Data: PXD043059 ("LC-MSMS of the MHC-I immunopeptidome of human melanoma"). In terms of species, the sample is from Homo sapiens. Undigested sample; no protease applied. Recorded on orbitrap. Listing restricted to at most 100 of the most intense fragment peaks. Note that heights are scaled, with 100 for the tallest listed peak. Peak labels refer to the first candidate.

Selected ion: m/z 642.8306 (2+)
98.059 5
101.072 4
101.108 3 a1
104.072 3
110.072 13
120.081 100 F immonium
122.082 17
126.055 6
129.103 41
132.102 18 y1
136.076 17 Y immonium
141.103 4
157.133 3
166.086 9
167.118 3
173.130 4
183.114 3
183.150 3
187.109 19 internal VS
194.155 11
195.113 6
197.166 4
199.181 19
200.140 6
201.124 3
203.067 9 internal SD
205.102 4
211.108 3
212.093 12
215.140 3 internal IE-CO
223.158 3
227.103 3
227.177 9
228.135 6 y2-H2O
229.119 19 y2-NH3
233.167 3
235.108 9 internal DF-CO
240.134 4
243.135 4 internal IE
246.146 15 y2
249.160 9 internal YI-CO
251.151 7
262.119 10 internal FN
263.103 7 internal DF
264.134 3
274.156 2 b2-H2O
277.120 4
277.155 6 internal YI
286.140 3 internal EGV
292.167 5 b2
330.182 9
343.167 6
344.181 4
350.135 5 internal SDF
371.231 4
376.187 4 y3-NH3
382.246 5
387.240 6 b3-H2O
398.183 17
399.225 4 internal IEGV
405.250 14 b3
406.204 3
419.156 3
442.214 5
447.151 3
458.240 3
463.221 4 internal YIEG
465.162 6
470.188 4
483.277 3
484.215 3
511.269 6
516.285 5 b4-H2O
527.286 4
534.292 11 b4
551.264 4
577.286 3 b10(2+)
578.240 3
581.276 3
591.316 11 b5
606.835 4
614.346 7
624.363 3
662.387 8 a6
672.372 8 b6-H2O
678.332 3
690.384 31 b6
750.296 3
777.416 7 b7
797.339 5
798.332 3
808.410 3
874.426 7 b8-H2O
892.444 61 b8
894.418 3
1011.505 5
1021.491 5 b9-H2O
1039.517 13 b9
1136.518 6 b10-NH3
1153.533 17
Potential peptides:
- KYIEGVSDFNL | 99%
Mass error: +5.4 ppm
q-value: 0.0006
Protein match: Actin-binding protein IPP (IPP, Q9Y573)
Taxon: Homo sapiens
Neutral mass: 1283.647 Da
Order not fixed by the main ion series: K1-Y2